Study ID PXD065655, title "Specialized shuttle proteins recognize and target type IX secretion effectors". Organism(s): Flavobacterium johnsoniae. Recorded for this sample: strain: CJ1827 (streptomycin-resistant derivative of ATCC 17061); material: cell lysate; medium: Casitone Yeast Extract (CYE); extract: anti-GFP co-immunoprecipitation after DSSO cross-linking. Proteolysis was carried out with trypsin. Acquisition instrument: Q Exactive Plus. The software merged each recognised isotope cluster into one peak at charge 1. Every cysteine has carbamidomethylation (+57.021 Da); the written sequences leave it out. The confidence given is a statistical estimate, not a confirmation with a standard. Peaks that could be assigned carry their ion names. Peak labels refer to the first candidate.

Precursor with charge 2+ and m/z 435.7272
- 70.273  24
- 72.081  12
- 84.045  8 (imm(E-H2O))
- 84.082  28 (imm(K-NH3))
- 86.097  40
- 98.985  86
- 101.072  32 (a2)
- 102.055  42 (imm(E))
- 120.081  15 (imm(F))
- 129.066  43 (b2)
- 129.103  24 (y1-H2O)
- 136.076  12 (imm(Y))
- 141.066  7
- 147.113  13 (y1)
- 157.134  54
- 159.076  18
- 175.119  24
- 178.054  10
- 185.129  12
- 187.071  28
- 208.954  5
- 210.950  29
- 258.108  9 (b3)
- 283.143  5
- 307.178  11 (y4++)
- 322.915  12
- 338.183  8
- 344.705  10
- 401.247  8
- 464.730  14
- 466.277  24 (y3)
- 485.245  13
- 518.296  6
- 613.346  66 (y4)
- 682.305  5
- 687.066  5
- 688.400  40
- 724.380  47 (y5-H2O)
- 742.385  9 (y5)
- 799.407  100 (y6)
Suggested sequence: AGEFYRK
Posterior probability: 99%
Formula: C40H59N11O11
Precursor error: +0.3 ppm
Intensity explained: 50%
Cleavages seen: 5 of 6
Neutral mass: 869.440 Da
Stretches of unproven order: Y5-R6